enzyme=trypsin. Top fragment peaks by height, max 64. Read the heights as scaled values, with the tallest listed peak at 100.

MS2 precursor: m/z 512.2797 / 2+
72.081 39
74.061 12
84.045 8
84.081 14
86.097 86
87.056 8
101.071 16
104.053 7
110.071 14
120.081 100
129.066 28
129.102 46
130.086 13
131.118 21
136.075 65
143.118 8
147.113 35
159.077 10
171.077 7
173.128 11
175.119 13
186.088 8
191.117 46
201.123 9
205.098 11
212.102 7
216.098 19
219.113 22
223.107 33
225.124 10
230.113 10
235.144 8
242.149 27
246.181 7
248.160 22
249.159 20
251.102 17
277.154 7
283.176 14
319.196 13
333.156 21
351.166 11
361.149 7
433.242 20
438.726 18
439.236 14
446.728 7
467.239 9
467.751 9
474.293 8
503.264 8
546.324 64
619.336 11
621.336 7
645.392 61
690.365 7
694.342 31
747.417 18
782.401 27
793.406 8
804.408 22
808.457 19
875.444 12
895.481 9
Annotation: 86.097 (imm. L/I), 136.075 (imm. Y), 546.324 (y5), 645.392 (y6), 129.102 (y1-H2O), 72.081 (imm. V), 147.113 (y1), 223.107 (internal SY-CO), 129.066 (b2), 248.160 (y2), 433.242 (y4), 216.098 (b3), 808.457 (y7), 251.102 (internal SY), 101.071 (a2), 84.081 (imm. K-NH3), 319.196 (y3), 130.086 (y1-NH3), 74.061 (imm. T), 895.481 (y8), 467.751 (y9-H2O++), 87.056 (imm. N), 186.088 (internal NA), 361.149 (b4-H2O)
Candidates:
* AGSYVLNATK: secure, 99%
Molecular formula: C45H74N12O15; Share of listed intensity explained: 51%; Cleavages seen: 8 of 9; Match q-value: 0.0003; Precursor neutral mass: 1022.545 Da